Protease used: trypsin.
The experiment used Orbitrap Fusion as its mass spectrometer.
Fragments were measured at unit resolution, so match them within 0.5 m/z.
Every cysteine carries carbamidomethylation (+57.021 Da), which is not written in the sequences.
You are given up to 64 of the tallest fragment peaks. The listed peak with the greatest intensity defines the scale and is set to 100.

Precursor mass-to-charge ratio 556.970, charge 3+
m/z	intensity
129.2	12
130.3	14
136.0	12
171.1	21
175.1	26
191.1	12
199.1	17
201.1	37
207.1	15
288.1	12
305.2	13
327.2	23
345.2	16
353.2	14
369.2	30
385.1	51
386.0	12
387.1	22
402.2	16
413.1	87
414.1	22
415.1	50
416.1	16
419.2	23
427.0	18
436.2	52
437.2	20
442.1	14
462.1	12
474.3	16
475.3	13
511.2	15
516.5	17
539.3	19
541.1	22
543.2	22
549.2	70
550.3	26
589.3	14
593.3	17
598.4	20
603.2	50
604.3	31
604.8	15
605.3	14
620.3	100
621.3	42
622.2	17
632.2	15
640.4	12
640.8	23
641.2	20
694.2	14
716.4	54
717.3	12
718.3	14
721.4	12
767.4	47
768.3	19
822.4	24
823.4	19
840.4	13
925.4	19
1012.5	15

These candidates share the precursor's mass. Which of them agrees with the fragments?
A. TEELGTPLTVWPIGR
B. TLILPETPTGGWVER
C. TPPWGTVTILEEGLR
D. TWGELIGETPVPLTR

It is C, TPPWGTVTILEEGLR.

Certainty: 0.99
Marked peaks: 175.1 -> y1, 288.1 -> y2, 345.2 -> y3, 474.3 -> y4, 603.2 -> y5, 716.4 -> y6, 415.1 -> y7^2, 199.1 -> b2, 539.3 -> b5, 640.4 -> b6, 840.4 -> b8, 598.4 -> b11^2, 327.2 -> y3-H2O, 171.1 -> a2, 717.3 -> y6 isotope